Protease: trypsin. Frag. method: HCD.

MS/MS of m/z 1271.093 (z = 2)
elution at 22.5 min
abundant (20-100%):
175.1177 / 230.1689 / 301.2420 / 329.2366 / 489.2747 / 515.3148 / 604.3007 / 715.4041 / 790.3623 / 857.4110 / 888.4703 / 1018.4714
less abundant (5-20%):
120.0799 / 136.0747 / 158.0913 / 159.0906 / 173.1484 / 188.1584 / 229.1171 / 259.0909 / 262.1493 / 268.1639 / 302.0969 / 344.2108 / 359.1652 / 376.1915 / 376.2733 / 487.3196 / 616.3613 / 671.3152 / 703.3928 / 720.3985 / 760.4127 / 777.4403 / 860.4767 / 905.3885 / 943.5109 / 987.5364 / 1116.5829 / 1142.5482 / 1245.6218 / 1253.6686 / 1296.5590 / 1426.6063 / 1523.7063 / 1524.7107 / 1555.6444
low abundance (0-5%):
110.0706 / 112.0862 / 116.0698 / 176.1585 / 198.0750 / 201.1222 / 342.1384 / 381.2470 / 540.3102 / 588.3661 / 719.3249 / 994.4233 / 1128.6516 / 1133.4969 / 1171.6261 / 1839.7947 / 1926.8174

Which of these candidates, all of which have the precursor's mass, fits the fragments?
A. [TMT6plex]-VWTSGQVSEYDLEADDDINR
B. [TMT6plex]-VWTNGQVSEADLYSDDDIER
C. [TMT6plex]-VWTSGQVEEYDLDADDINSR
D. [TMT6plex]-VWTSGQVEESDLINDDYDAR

Option: C; peptide: [TMT6plex]-VWTSGQVEEYDLDADDINSR. The matched b and y ions number 8 for A, 4 for B, 21 for C and 11 for D.

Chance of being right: 99%
Peaks accounted for: 175.12 [y1+] | 262.15 [y2+] | 376.19 [y3+] | 489.27 [y4+] | 604.30 [y5+] | 719.32 [y6+] | 790.36 [y7+] | 905.39 [y8+] | 1018.47 [y9+] | 1133.50 [y10+] | 1296.56 [y11+] | 329.24 [b1+] | 515.31 [b2+] | 616.36 [b3+] | 703.39 [b4+] | 760.41 [b5+] | 888.47 [b6+] | 987.54 [b7+] | 1116.58 [b8+] | 1245.62 [b9+] | 1523.71 [b11+] | 158.09 [y1-NH3+] | 359.17 [y3-NH3+] | 301.24 [a1+] | 487.32 [a2+] | 588.37 [a3+] | 860.48 [a6+] | 201.12 [int VE-CO] | 229.12 [int VE] | 259.09 [int EE] | 302.10 [int DAD] | 112.09 [imm. R-NH3] | 136.07 [imm. Y] | 159.09 [imm. W] | 230.17 [whole tag] | 1524.71 [b11+ isotope]